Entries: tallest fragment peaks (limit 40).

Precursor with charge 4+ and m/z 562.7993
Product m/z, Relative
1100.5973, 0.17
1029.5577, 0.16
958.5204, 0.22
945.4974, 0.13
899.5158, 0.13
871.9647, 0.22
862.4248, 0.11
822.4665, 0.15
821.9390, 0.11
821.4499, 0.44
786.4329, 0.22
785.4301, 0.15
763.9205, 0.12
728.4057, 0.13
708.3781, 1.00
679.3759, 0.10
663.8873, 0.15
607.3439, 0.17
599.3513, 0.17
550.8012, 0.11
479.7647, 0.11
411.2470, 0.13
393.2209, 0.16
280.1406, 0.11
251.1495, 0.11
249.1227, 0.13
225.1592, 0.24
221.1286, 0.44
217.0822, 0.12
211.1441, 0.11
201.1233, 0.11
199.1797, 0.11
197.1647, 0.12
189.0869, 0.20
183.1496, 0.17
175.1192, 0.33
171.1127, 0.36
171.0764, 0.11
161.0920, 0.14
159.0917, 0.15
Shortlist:
1) GISTFTDAELLAAHLPAEHVR | 99%
Chemical formula: C100H158N28O31
Theoretical neutral mass: 2247.1648 Da
Mass error: +1.5 ppm
Explained intensity: 69%
Backbone bonds with an ion: 13 of 20
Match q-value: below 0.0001
Species: Myxococcus xanthus
Measured neutral mass: 2247.168 Da
Stretches of unproven order: G1-I2, S3-T4, T6-D7, H14-L15, P16-E18, H19-V20
Explained peaks: 161.09 (ST-CO internal) | 171.08 (ST-H2O internal) | 171.11 (b2) | 175.12 (y1) | 183.15 (LP-CO internal) | 189.09 (ST internal) | 201.12 (IS internal) | 211.14 (LP internal) | 217.08 (TD internal) | 221.13 (TF-CO internal) | 249.12 (TF internal) | 251.15 (HL internal) | 280.14 (AAH internal) | 411.25 (y3) | 479.76 (y8^2+) | 550.80 (y10^2+) | 607.34 (y11^2+) | 663.89 (y12^2+) | 708.38 (y6) | 728.41 (y13^2+) | 763.92 (y14^2+) | 871.96 (y16^2+) | 945.50 (y17^2+) | 958.52 (y8) | 1029.56 (y9) | 1100.60 (y10)

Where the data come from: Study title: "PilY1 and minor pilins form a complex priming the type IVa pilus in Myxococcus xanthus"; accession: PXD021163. Sample: Myxococcus xanthus DK 1622. Conditions of this sample: strain: DK1622 derivative. The peptides result from digestion with trypsin. Data were collected on Q Exactive.